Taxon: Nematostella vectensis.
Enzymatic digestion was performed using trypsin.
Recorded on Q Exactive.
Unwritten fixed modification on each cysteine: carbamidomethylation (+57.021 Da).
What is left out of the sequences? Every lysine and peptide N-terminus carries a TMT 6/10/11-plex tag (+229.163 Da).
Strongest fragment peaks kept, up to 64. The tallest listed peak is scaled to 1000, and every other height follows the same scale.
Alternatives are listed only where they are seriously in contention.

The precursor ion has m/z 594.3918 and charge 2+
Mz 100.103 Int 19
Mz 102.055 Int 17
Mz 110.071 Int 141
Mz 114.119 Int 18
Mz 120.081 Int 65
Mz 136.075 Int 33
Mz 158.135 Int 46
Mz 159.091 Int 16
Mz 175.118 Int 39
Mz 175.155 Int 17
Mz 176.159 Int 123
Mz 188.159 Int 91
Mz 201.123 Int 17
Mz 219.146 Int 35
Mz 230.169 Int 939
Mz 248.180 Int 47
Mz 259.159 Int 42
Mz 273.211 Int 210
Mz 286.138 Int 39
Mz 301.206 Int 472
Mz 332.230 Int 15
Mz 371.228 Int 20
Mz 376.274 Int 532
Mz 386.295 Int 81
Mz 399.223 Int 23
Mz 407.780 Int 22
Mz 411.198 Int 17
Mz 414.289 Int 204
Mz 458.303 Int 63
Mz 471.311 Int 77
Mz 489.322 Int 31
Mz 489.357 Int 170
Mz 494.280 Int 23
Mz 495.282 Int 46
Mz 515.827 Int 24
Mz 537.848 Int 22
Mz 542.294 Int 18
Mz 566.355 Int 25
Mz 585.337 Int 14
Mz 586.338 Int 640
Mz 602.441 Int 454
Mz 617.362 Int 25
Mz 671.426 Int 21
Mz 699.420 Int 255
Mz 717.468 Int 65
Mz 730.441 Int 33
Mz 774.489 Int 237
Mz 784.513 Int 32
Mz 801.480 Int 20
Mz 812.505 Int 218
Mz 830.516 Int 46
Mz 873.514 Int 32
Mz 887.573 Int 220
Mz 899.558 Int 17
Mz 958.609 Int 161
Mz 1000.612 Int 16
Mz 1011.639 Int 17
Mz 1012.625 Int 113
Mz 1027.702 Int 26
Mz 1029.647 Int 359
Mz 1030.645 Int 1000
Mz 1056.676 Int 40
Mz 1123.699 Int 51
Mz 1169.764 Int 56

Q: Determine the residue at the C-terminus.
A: Residue: lysine (K).

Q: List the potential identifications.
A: ALGDLIK
Assignment confidence: confident, 99%

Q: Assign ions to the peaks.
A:
- whole tag, 230.169
- a1, 273.211
- int LGD, 286.138
- b1, 301.206
- y1, 376.274
- a2, 386.295
- int LGDL, 399.223
- b2, 414.289
- b3, 471.311
- y2, 489.357
- b4, 586.338
- y3, 602.441
- a5, 671.426
- b5, 699.420
- y4, 717.468
- y5, 774.489
- a6, 784.513
- b6, 812.505
- y6, 887.573